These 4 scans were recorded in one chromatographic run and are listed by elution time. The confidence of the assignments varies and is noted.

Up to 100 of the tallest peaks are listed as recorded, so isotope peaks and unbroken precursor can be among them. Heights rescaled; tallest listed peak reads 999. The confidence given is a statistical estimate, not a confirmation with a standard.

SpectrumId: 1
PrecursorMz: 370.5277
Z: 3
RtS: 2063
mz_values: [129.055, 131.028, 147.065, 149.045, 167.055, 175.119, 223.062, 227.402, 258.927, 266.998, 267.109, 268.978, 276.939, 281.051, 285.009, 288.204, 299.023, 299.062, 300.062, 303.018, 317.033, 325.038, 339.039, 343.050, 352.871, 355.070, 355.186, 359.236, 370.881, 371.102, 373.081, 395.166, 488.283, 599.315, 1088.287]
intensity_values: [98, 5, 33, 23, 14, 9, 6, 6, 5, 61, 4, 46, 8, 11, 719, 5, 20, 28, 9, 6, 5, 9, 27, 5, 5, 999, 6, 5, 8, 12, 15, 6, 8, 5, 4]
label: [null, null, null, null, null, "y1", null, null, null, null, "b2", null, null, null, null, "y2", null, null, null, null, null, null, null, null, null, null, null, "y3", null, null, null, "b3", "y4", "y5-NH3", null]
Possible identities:
1) EHQVQEALR (prob. 0.60)

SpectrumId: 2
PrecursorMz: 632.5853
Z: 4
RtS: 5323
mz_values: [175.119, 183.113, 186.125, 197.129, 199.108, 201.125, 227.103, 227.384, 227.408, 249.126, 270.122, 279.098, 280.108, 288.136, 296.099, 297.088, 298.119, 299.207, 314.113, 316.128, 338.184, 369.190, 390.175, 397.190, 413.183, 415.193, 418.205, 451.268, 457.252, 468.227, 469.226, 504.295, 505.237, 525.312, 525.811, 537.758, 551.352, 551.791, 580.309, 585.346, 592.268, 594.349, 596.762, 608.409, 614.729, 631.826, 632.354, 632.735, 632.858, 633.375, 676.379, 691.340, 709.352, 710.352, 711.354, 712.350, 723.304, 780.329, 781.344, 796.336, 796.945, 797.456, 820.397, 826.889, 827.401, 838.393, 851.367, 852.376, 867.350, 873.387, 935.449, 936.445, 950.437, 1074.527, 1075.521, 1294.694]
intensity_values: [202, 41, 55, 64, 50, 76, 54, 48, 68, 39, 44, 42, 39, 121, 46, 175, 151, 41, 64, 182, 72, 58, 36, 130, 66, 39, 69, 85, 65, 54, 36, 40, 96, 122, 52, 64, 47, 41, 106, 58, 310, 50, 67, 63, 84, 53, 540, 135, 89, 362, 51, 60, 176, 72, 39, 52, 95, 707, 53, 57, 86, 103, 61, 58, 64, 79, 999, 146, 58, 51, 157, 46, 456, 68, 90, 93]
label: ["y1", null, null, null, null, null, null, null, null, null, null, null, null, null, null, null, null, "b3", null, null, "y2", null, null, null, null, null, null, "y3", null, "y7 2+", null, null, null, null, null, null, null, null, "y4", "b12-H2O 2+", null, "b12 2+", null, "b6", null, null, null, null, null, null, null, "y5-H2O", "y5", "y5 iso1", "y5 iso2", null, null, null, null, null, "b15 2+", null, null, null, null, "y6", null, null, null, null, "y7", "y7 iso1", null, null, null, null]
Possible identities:
1) LGKPVLATGNVHYIEPEEEIYR (prob. 0.90)
Share of listed intensity explained: 17%
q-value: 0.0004

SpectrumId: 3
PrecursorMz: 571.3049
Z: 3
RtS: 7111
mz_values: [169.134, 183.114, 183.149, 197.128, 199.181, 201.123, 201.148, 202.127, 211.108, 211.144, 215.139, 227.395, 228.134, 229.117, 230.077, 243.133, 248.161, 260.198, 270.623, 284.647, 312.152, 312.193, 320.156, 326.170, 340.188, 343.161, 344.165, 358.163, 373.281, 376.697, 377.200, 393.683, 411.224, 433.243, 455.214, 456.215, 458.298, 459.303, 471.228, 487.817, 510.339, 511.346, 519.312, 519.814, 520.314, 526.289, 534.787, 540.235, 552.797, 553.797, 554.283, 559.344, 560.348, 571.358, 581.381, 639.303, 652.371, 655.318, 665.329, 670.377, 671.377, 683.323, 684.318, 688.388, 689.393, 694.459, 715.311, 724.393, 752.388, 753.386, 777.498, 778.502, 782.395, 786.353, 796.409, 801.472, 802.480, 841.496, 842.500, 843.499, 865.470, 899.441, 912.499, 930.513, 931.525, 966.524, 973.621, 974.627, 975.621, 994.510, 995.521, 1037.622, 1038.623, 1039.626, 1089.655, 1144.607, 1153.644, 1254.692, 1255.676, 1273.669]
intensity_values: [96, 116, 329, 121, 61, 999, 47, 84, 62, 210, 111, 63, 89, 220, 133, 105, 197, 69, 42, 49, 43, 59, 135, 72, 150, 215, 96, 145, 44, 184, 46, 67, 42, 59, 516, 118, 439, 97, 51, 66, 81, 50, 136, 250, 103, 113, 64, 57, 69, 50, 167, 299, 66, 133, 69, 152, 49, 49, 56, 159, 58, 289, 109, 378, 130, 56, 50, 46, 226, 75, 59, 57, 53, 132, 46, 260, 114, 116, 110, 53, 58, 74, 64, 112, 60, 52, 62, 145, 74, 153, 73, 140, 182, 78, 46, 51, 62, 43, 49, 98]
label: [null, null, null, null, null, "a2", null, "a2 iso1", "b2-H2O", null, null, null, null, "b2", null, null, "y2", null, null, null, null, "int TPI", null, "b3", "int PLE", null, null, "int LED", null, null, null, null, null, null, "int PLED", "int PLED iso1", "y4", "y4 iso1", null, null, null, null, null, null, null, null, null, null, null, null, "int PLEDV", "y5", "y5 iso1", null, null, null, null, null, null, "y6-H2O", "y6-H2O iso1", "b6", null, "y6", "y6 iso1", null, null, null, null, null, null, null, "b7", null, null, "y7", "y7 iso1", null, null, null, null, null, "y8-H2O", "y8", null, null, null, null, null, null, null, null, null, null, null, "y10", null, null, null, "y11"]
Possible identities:
1) DLPLEDVEIETPITK (prob. 0.99)
Share of listed intensity explained: 45%
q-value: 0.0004
Likely co-fragmented peptide: INDLTDPVM[Oxidation]LAHLLK (3+, m/z 570.32): b2 228.13, y2 260.20, b3 343.16, y3 373.28, y4 510.34, y5 581.38, y6 694.46, y7 841.50, y9 1037.62

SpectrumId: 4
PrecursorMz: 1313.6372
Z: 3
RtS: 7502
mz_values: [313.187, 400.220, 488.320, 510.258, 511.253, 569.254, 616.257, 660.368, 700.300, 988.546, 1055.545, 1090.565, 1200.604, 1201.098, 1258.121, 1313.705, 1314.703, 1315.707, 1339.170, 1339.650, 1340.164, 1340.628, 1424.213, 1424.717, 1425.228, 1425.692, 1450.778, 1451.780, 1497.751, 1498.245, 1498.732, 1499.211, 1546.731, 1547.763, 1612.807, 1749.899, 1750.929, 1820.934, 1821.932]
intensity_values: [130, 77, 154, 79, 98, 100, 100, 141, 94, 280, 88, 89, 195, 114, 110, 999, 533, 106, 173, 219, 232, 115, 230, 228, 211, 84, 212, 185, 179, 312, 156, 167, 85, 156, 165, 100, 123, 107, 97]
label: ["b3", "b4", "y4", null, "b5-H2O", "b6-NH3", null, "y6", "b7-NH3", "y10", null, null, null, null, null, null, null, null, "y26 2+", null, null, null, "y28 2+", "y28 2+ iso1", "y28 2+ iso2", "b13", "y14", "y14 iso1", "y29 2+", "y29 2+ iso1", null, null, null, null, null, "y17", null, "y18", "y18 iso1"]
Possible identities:
1) QAISEGMEVFGIYDGYAGMVAGEIHPLDAASVGDIISR (prob. 0.90)
Share of listed intensity explained: 45%
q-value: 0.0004

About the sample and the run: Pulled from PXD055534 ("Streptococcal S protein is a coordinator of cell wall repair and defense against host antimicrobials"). The origin of the sample is Streptococcus pneumoniae D39. Experimental condition: strain: D39; material: cell lysate; medium: C+Y medium; time: exponential phase (OD600 0.2); extract: GFP-Trap pull-down. Digestion of the proteins employed trypsin. Run on Orbitrap Exploris 480.